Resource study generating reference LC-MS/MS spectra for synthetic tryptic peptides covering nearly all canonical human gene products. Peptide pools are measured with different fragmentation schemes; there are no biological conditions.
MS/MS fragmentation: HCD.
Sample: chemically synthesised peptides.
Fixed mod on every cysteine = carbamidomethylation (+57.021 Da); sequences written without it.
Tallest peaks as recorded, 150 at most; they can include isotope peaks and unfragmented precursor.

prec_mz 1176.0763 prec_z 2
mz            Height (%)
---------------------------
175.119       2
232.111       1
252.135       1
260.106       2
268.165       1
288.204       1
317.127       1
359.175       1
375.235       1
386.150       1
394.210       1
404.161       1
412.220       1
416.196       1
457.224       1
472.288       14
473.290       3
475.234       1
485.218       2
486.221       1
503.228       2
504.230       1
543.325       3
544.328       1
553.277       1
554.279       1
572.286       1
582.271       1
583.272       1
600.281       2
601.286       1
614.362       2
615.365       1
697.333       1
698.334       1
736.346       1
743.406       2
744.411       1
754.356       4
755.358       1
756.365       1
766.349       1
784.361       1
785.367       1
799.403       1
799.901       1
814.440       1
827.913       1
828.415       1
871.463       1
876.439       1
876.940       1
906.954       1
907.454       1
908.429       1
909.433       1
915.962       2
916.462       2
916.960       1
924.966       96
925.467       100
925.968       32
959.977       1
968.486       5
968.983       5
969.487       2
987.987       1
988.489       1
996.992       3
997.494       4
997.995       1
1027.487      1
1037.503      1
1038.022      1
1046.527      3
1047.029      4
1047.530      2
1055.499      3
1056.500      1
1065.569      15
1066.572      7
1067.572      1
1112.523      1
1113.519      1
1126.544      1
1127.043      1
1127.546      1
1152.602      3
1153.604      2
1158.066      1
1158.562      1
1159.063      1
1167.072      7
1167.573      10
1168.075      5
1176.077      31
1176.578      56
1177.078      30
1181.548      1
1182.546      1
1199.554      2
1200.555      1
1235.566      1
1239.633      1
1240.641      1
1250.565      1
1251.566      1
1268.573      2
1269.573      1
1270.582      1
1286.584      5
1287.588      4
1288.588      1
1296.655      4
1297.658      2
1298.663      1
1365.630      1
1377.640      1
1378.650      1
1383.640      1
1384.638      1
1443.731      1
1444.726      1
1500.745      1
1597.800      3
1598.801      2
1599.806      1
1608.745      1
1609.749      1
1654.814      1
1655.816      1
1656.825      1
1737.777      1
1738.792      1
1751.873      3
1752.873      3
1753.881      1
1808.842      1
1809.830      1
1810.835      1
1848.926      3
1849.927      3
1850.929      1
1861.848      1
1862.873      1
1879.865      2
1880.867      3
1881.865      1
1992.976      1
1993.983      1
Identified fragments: y1 +R (175.119); y2 +L (288.204); y3 +S (375.235); y4 +P (472.288); y5 +A (543.325); y6 +A (614.362); y7 +E (743.406); y8 +A (814.440); y9 +G (871.463); y11 +PP (1065.569); y12 +S (1152.602); y13 +S (1239.633); y14 +G (1296.655); y15 +F (1443.731); y16 +G (1500.745); y17 +P (1597.800); y17^2 (799.403); y18 +G (1654.814); y18^2 (827.913); y19 +P (1751.873); y19^2 (876.439); y20 +P (1848.926); y20^2 (924.966); y21^2 +S (968.486); y22 +G (1992.976); y22^2 (996.992); y23^2 +V (1046.527); y24^2 +C (1126.544); b2 +VC (260.106); b3 +V (359.175); b4 +G (416.196); b5 +S (503.228); b6 +P (600.281); b7 +P (697.333); b8 +G (754.356); b10 +PG (908.429); b11 +F (1055.499); b12 +G (1112.523); b13 +S (1199.554); b14 +S (1286.584); b15 +P (1383.640); b18 +PGA (1608.745); b19 +E (1737.777); b20 +A (1808.842); b21 +A (1879.865); y20-18^2 (915.962); y21-17^2 (959.977); y22-18^2 (987.987); y23-17^2 (1038.022); b5-18 (485.218); b6-18 (582.271); b8-18 (736.346); b13-18 (1181.548); b14-18 (1268.573); b15-18 (1365.630); b21-18 (1861.848); a2 (232.111); a5 (475.234); a6 (572.286); precursor-18^2 (1167.072); precursor^2 (1176.077); int PPG (252.135); int CVG (317.127); int CVGS (404.161); int PPGPGF (553.277); y4 isotope (473.290); b5-18 isotope (486.221); b5 isotope (504.230); y5 isotope (544.328); int PPGPGF isotope (554.279); b6-18 isotope (583.272); b6 isotope (601.286); y6 isotope (615.365); b7 isotope (698.334); y7 isotope (744.411); b8 isotope (755.358); b8 2nd isotope (756.365); y17^2 isotope (799.901); y18^2 isotope (828.415); y19^2 isotope (876.940); b10 isotope (909.433); y20-18^2 isotope (916.462); y20-18^2 2nd isotope (916.960); y20^2 isotope (925.467); y20^2 2nd isotope (925.968); y21^2 isotope (968.983); y21^2 2nd isotope (969.487); y22-18^2 isotope (988.489); y22^2 isotope (997.494); y22^2 2nd isotope (997.995); y23^2 isotope (1047.029); y23^2 2nd isotope (1047.530); b11 isotope (1056.500); y11 isotope (1066.572); y11 2nd isotope (1067.572); b12 isotope (1113.519); y24^2 isotope (1127.043); y24^2 2nd isotope (1127.546); y12 isotope (1153.604); precursor-18^2 isotope (1167.573); precursor-18^2 2nd isotope (1168.075); precursor^2 isotope (1176.578); precursor^2 2nd isotope (1177.078); b13-18 isotope (1182.546); b13 isotope (1200.555); y13 isotope (1240.641); b14-18 isotope (1269.573); b14-18 2nd isotope (1270.582); b14 isotope (1287.588); b14 2nd isotope (1288.588); y14 isotope (1297.658); y14 2nd isotope (1298.663); b15 isotope (1384.638); y15 isotope (1444.726); y17 isotope (1598.801); y17 2nd isotope (1599.806); b18 isotope (1609.749); y18 isotope (1655.816); y18 2nd isotope (1656.825); b19 isotope (1738.792); y19 isotope (1752.873); y19 2nd isotope (1753.881); b20 isotope (1809.830); b20 2nd isotope (1810.835); y20 isotope (1849.927); y20 2nd isotope (1850.929); b21 isotope (1880.867); b21 2nd isotope (1881.865); y22 isotope (1993.983)
Proposed sequence: VCVGSPPGPGFGSSPPGAEAAPSLR
How sure: 99%
Monoisotopic mass: 2350.1376 Da
Order not fixed by the main ion series: none